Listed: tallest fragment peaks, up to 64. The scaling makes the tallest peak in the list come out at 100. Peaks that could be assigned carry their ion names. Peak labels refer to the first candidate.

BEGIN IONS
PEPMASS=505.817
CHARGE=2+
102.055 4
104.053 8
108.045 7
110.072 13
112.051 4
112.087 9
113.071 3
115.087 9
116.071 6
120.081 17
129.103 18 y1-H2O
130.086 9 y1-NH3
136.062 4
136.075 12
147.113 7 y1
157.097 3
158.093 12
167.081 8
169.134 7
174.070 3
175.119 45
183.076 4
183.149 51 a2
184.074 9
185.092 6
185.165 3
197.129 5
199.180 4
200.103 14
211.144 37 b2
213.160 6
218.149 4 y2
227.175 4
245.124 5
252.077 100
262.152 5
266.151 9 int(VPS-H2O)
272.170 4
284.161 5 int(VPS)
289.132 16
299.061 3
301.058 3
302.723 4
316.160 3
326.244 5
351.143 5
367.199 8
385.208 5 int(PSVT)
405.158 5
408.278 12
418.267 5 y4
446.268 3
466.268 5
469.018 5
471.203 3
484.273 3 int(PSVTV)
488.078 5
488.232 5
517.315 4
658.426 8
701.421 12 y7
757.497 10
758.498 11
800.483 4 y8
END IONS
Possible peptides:
1. PIVPSVTVAK: 98%
PTMs: none | Intensity explained: 27% | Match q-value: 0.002 | From protein: CAP-Gly domain-containing protein (NCU07400, Q7S1L4) | Position in protein: 817-826 | Species: Neurospora crassa | Measured neutral mass: 1009.619 Da | Termini: one end was not made by the enzyme | Order taken from the database: P1-I2, P4-V6, T7-V8

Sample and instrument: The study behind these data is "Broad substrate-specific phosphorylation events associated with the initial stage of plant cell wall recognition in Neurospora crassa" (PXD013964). This sample is of Neurospora crassa origin. Sample conditions: strain: FGSC 2489; genotype: wild type; medium: Vogel's salts, pre-grown on 2% sucrose; treatment: cellobiose; dose: 0.5%; time: 2 minute; extract: IMAC phosphopeptide enrichment. Protein cleavage by trypsin. The data come from Q Exactive.